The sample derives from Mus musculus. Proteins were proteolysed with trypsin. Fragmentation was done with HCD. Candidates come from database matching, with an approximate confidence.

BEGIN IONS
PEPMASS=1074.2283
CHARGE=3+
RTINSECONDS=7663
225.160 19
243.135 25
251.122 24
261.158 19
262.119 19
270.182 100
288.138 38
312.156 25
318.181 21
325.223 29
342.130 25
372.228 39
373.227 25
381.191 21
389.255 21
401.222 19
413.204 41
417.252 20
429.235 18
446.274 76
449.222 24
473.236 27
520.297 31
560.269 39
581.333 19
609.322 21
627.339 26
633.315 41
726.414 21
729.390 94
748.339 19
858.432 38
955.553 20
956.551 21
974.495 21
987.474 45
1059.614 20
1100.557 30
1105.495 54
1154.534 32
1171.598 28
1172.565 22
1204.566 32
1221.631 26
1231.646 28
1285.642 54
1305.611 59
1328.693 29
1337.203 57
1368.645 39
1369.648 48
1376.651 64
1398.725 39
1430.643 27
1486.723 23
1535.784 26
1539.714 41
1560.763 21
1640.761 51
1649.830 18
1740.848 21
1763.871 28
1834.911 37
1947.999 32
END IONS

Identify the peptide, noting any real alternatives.
#1 LGVMFPSLDTLVLANNHLNAIEEPADSLAR [very high]

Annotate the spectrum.
270.182: b3, 288.138: int. GVM, 373.227: a4, 401.222: b4, 413.204: int. PSLD, 429.235: int. DTLV, 446.274: y4, 627.339: b6-H2O, 729.390: y7, 858.432: y8, 974.495: y18++, 987.474: y9, 1100.557: y10, 1171.598: y11, 1285.642: y12, 1328.693: y25-NH3++, 1337.203: y25++, 1398.725: y13, 1535.784: y14, 1649.830: y15, 1763.871: y16, 1834.911: y17, 1947.999: y18

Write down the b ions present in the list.
b3 and b4.

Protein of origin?
Tubulin-specific chaperone cofactor E-like protein (Tbcel, Q8C5W3), residues 195 to 224.